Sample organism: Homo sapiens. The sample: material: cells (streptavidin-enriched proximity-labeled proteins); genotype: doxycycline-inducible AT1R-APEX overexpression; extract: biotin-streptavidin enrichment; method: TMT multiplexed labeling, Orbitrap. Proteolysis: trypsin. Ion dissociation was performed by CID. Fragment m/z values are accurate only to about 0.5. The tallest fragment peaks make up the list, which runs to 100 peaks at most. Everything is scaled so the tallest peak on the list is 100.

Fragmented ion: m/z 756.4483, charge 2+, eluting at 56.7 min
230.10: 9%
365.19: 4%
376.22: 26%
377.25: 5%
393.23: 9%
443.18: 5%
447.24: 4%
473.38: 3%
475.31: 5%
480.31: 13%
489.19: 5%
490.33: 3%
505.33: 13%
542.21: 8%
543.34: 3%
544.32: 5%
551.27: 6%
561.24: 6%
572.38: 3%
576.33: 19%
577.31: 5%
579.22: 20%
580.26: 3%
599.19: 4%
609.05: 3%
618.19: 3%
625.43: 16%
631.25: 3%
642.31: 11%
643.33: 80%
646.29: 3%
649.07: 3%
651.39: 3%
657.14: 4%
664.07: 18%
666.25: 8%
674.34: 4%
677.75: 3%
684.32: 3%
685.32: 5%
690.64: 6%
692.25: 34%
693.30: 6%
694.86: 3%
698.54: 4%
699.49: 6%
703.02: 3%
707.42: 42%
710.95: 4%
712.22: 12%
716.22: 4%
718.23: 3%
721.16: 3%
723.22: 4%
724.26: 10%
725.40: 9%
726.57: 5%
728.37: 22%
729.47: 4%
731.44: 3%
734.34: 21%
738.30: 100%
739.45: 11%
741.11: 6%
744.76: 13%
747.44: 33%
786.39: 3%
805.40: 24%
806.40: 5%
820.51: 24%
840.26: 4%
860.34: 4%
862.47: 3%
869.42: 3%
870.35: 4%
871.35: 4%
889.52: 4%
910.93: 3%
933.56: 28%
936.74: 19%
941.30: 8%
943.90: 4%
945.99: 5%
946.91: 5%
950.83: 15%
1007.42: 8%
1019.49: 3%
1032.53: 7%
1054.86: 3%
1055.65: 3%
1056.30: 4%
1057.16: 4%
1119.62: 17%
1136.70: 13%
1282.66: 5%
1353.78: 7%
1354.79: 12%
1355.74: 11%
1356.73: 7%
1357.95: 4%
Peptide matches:
  [TMT6plex]-YSVLIMAEK[TMT6plex] | 99%
Modifications: a TMT 6/10/11-plex tag on the N-terminus and a TMT 6/10/11-plex tag on K9
Molecular formula: C64[13C]8H120N12[15N]2O18S
Calculated mass: 1510.8835 Da
Precursor mass error: -0.9 ppm
Bonds covered: 8 of 8
Source protein: Prostaglandin F2 receptor negative regulator (PTGFRN, Q9P2B2)
Protein's organism: Homo sapiens
Precursor neutral mass: 1510.882 Da
Residues the ladder does not order: none
Fragment annotation: 365.19 a1 | 376.22 y1 | 377.25 y1 M+1 | 393.23 b1 | 480.31 b2 | 505.33 y2 | 561.24 b3-H2O | 576.33 y3 | 577.31 y3 M+1 | 579.22 b3 | 580.26 b3 M+1 | 674.34 b4-H2O | 692.25 b4 | 693.30 b4 M+1 | 707.42 y4 | 747.44 precursor-H2O²⁺ | 805.40 b5 | 806.40 b5 M+1 | 820.51 y5 | 933.56 y6 | 1119.62 y8 | 1136.70 b8